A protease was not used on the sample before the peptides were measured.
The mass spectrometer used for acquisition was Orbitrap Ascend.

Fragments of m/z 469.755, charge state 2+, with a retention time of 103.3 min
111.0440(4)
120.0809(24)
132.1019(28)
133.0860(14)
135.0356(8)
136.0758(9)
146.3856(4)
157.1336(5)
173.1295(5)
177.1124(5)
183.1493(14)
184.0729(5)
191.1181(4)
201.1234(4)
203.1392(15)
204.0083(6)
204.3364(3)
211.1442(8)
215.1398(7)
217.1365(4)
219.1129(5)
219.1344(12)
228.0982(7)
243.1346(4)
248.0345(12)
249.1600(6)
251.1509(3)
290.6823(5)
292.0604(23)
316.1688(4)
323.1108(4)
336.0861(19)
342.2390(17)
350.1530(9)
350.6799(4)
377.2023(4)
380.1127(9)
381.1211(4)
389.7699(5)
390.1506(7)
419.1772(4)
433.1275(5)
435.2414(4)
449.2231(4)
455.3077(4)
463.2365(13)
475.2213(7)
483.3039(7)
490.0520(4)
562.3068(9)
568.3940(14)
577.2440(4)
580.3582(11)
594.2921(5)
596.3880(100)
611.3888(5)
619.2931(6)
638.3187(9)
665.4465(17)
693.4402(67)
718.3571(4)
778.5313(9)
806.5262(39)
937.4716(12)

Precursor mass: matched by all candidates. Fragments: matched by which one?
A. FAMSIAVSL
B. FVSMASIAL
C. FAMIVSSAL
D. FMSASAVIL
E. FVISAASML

Answer C: FAMIVSSAL.

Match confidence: 0.99
Fragment assignments:
120.0809 immonium F
132.1019 y1
191.1181 a2
203.1392 y2
219.1129 b2
350.1530 b3
377.2023 y4
435.2414 a4
463.2365 b4
562.3068 b5
718.3571 b7-H2O